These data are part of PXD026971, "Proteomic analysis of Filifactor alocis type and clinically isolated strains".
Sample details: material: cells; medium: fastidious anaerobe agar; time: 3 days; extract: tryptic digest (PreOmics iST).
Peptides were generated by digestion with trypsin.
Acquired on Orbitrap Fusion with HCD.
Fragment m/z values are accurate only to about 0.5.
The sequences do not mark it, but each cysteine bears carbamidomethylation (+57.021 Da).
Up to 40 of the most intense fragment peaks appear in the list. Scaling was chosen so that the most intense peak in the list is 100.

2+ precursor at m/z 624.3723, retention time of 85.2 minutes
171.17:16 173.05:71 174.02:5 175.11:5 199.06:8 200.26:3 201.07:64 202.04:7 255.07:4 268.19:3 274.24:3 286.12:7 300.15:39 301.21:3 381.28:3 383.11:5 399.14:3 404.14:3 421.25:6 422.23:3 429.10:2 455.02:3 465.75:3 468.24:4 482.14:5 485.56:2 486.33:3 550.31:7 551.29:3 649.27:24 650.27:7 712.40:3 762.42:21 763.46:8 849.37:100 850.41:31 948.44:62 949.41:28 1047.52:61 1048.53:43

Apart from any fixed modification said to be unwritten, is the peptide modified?
No modification to report.

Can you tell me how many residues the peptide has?
11 residues in total.

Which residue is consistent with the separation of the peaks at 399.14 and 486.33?
The match is serine (S): gap 87.19, residue mass 87.03.

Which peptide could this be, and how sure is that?
TVVVSIVEFVR, 0.99

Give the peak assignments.
173.05 → a2
175.11 → y1
201.07 → b2
274.24 → y2
300.15 → b3
381.28 → b4-H2O
399.14 → b4
404.14 → y3-NH3
421.25 → y3
465.75 → y8-H2O^2+
468.24 → b5-H2O
486.33 → b5
550.31 → y4
551.29 → y4 13C
649.27 → y5
650.27 → y5 13C
762.42 → y6
763.46 → y6 13C
849.37 → y7
850.41 → y7 13C
948.44 → y8
949.41 → y8 13C
1047.52 → y9
1048.53 → y9 13C